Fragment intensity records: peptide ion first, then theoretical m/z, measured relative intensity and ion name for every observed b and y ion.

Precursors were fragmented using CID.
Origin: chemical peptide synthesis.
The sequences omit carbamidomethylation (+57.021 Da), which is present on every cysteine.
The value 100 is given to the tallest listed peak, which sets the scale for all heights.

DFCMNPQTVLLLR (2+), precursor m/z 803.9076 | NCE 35
263.103, 1 b2; 288.203, 9 y2; 401.287, 19 y3; 423.133, 30 b3; 470.303, 1 y8^2+
514.371, 44 y4; 527.324, 1 y9^2+; 554.174, 9 b4; 613.440, 9 y5; 668.217, 35 b5
672.860, 39 y11^2+; 714.487, 10 y6; 746.394, 3 y12^2+; 765.269, 5 b6; 842.546, 3 y7
893.328, 6 b7; 939.599, 100 y8; 994.376, 6 b8; 1053.641, 38 y9; 1093.444, 17 b9
1184.682, 18 y10; 1206.528, 12 b10; 1319.612, 7 b11; 1344.713, 2 y11; 1432.696, 10 b12

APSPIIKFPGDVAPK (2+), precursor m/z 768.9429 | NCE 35
244.166, 25 y2; 256.129, 1 b3; 315.203, 9 y3; 342.190, 4 y7^2+; 353.182, 2 b4
354.226, 2 b7^2+; 414.271, 43 y4; 466.266, 11 b5; 476.287, 2 b9^2+; 529.298, 5 y5
536.313, 4 y10^2+; 562.311, 12 b11^2+; 579.350, 24 b6; 586.320, 11 y6; 592.856, 5 y11^2+
641.382, 100 y12^2+; 647.364, 57 b13^2+; 683.372, 66 y7; 684.898, 44 y13^2+; 707.445, 31 b7
733.424, 55 y14^2+; 830.441, 71 y8; 854.513, 21 b8; 951.566, 7 b9; 958.536, 51 y9
1008.588, 11 b10; 1071.620, 36 y10; 1123.615, 48 b11; 1184.704, 5 y11; 1222.683, 18 b12
1281.757, 12 y12; 1293.720, 82 b13; 1368.789, 8 y13; 1390.773, 30 b14

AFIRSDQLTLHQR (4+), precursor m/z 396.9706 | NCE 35
147.417, 1 y3^3+; 152.092, 1 y2^2+; 175.119, 1 y1; 185.112, 1 y4^3+; 218.794, 6 y5^3+
219.113, 6 b2; 244.653, 1 b4^2+; 256.489, 1 y6^3+; 277.164, 1 y4^2+; 288.169, 1 b5^2+
299.175, 1 y7^3+; 303.178, 1 y2; 327.688, 1 y5^2+; 332.197, 1 b3; 337.517, 1 y8^3+
345.682, 1 b6^2+; 366.528, 1 y9^3+; 384.230, 1 y6^2+; 409.711, 1 b7^2+; 418.562, 5 y10^3+
428.235, 1 b11^3+; 440.236, 1 y3; 448.259, 1 y7^2+; 456.257, 100 y11^3+; 466.253, 1 b8^2+
470.921, 1 b12^3+; 488.298, 1 b4; 505.279, 15 y12^3+; 505.773, 15 y8^2+; 549.289, 1 y9^2+
553.320, 1 y4; 573.319, 1 b10^2+; 575.330, 1 b5; 627.339, 1 y10^2+; 641.849, 1 b11^2+
654.368, 1 y5; 690.357, 1 b6; 767.452, 1 y6; 818.416, 1 b7; 895.511, 1 y7
931.500, 1 b8; 1032.547, 1 b9